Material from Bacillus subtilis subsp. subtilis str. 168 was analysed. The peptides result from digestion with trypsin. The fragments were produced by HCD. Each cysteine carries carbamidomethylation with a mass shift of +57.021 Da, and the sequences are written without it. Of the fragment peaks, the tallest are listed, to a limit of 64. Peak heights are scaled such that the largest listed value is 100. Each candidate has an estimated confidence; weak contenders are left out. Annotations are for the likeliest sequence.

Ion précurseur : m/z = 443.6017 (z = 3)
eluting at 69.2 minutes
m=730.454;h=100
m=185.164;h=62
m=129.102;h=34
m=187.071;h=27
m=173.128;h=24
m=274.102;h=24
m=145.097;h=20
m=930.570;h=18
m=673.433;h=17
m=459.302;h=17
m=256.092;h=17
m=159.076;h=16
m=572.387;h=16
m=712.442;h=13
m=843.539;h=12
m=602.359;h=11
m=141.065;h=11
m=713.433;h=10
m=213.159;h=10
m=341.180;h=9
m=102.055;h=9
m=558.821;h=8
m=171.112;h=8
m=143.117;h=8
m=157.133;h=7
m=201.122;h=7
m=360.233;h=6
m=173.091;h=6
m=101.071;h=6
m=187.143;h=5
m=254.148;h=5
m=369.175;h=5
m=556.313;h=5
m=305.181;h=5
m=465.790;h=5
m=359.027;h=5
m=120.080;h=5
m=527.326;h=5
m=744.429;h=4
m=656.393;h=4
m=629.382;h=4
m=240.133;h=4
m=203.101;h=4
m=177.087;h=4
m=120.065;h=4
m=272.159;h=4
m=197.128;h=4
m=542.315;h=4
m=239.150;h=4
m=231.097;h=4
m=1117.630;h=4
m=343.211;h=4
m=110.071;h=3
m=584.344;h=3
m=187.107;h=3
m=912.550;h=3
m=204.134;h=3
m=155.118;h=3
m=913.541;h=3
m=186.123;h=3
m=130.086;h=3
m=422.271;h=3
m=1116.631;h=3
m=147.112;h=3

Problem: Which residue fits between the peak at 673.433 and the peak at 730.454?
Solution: The two peaks differ by 57.021; this matches glycine (G), residue mass 57.021.

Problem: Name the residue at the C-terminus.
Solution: Lysine, K.

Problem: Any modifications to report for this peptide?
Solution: The answer is no.

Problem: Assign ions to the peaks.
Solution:
y1: 147.11
y2: 204.13
y3: 360.23
y4: 459.30
y5: 572.39
y6: 673.43
y7: 730.45
y8: 843.54
y8^2+: 422.27
y9: 930.57
y9^2+: 465.79
y11: 1116.63
y11^2+: 558.82
b2: 213.16
y1-H2O: 129.10
y1-NH3: 130.09
y2-H2O: 186.12
y2-NH3: 187.11
y3-NH3: 343.21
y7-H2O: 712.44
y7-NH3: 713.43
y9-NH3: 913.54
a2: 185.16
int GT-H2O: 141.07
int IG-CO: 143.12
int GT: 159.08
int IG: 171.11
int SI-CO: 173.13
int GE: 187.07
int SI: 201.12
int IGT-H2O: 254.15
int GES-H2O: 256.09
int IGT: 272.16
int GES: 274.10
immonium E: 102.06
y11 isotope: 1117.63

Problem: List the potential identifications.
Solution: VIGESIGTIVRGK
Estimated probability: 99%
Alternative assignments: nothing close

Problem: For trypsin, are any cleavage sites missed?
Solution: It contains 1, located after R11.

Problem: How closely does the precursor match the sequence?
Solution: The deviation from the calculated m/z of 443.6014 is +0.7 ppm.

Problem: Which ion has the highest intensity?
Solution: m/z 730.454 = y7; the last 7 residues (GTIVRGK), charge 1+.

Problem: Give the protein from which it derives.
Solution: Uridylate kinase (pyrH, O31749), residues 228 to 240.